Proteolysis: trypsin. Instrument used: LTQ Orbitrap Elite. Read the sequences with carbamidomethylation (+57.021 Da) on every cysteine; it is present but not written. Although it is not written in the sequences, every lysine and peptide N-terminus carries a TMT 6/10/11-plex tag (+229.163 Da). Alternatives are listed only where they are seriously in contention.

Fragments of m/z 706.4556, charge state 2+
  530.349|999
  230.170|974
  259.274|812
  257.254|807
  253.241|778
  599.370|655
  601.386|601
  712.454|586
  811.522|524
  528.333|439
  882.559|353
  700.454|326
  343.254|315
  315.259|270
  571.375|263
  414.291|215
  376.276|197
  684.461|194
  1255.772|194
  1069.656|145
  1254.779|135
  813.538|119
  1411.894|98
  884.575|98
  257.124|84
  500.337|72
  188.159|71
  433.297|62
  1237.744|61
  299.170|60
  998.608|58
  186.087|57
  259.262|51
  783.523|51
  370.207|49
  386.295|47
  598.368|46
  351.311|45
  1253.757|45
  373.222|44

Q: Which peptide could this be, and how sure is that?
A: {"IANAIVAPGK": "almost certain, 99%"}

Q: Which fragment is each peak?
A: 376.276 y1, 433.297 y2, 530.349 y3, 601.386 y4, 700.454 y5, 813.538 y6, 884.575 y7, 998.608 y8, 1069.656 y9, 343.254 b1, 414.291 b2, 528.333 b3, 599.370 b4, 712.454 b5, 811.522 b6, 882.559 b7, 315.259 a1, 386.295 a2, 500.337 a3, 571.375 a4, 684.461 a5, 783.523 a6, 1411.894 parent, 186.087 int. AN, 257.124 int. ANA, 299.170 int. NAI, 370.207 int. ANAI, 230.170 whole tag